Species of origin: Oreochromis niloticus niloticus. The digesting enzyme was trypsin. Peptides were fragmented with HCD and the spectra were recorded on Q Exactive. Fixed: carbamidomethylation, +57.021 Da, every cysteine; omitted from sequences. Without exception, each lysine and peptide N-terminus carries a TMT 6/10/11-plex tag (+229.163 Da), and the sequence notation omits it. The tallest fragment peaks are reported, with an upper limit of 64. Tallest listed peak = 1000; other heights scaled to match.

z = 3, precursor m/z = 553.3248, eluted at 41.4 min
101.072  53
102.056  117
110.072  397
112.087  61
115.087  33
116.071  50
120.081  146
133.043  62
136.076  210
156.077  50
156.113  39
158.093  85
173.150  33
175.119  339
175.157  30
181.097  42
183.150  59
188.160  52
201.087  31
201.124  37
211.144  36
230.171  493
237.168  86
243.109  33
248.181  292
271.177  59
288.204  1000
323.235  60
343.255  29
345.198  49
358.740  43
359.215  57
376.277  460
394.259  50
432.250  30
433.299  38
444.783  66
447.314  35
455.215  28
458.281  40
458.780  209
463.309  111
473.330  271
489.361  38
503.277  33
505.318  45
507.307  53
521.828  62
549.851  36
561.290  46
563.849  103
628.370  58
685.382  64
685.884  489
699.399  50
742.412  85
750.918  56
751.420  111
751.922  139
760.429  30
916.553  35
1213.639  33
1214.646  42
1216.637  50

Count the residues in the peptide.
Number of residues: 10.

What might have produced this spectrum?
EKAEPLEDLR
Match confidence: 99%

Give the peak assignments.
- 102.056: imm(E)
- 112.087: imm(R-NH3)
- 158.093: y1-NH3
- 175.119: y1
- 230.171: intact tag
- 271.177: y2-NH3
- 288.204: y2
- 358.740: b2 2+
- 359.215: b1
- 394.259: b3 2+
- 455.215: int(PLED)
- 458.780: b4 2+
- 507.307: b5 2+
- 563.849: b6 2+
- 628.370: b7 2+
- 685.884: b8 2+
- 742.412: y6
- 916.553: b4